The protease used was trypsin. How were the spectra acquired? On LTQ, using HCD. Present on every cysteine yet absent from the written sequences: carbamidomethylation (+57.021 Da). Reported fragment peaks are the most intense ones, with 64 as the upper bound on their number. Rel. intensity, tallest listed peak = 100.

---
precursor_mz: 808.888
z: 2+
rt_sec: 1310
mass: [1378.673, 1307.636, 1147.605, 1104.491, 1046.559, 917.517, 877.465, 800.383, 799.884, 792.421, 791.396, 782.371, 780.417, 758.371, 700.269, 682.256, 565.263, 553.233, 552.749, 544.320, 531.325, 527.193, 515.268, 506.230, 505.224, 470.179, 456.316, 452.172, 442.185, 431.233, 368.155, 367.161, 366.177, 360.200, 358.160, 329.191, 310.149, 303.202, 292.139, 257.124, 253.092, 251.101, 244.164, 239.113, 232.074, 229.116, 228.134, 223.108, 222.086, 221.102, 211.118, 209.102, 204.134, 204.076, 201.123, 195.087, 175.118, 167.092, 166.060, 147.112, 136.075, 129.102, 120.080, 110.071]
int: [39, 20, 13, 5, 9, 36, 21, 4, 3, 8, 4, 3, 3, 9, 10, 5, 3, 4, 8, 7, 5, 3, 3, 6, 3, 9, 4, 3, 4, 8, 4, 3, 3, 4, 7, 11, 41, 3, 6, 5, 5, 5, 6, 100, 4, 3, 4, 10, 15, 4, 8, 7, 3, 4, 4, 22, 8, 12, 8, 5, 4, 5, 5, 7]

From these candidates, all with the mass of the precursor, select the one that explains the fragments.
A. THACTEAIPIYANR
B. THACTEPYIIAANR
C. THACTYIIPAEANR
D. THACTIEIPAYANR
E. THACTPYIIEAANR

Select B (THACTEPYIIAANR).

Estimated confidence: 0.90
Identified fragments: 175.118 = y1 +R, 360.200 = y3 +AN, 431.233 = y4 +A, 544.320 = y5 +I, 917.517 = y8 +PYI, 1046.559 = y9 +E, 1147.605 = y10 +T, 1307.636 = y11 +C, 1378.673 = y12 +A, 758.371 = y13++ +H, 239.113 = b2 +TH, 310.149 = b3 +A, 470.179 = b4 +C, 700.269 = b6 +TE, 515.268 = y9-NH3++, 221.102 = b2-H2O, 292.139 = b3-H2O, 452.172 = b4-H2O, 682.256 = b6-H2O, 211.118 = a2, 442.185 = a4, 799.884 = prec-H2O++, 800.383 = prec-NH3++, 209.102 = internal HA, 232.074 = internal AC, 257.124 = internal AAN, 110.071 = immonium H, 136.075 = immonium Y